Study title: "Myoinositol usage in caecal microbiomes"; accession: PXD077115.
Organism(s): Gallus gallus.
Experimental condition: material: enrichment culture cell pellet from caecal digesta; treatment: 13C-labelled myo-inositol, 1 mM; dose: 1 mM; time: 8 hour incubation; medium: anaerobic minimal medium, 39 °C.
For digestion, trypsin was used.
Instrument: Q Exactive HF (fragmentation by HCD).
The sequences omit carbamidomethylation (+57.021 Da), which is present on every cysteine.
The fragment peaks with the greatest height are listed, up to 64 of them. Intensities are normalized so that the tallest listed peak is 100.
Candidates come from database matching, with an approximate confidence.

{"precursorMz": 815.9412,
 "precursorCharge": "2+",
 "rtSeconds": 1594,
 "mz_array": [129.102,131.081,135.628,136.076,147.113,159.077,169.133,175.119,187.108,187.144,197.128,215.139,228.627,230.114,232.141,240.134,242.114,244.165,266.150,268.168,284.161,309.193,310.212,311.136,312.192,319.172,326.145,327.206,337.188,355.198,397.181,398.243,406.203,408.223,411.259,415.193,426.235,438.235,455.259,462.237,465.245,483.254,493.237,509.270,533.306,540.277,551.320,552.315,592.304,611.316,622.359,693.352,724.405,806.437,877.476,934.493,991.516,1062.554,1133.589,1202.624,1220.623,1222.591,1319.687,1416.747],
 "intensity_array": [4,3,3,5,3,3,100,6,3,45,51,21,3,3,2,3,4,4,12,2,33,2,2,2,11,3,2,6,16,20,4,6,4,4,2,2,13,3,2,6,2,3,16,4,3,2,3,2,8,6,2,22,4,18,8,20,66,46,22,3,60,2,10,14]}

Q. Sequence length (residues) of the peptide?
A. It contains 18 residues.

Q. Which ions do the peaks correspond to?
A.
mz,ion
175.12,y1
232.14,y2
319.17,y3
406.20,y4
493.24,y5
592.30,y6
693.35,y7
806.44,y8
877.48,y9
934.49,y10
991.52,y11
1062.55,y12
1133.59,y13
1220.62,y14
1319.69,y15
1416.75,y16
215.14,b2
312.19,b3
411.26,b4
197.13,b2-H2O
551.32,b6-H2O
622.36,b7-H2O
187.14,a2
131.08,int(SA-CO)
159.08,int(SA)
187.11,int(VS)
230.11,int(SAA)
266.15,int(PVS-H2O)
284.16,int(PVS)
310.21,int(LPV)
355.20,int(PVSA)
426.24,int(PVSAA)
483.25,int(PVSAAG)

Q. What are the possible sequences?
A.
  TLPVSAAGGAITVSSSGR: confident

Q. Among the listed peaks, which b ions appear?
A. b2, b3 and b4.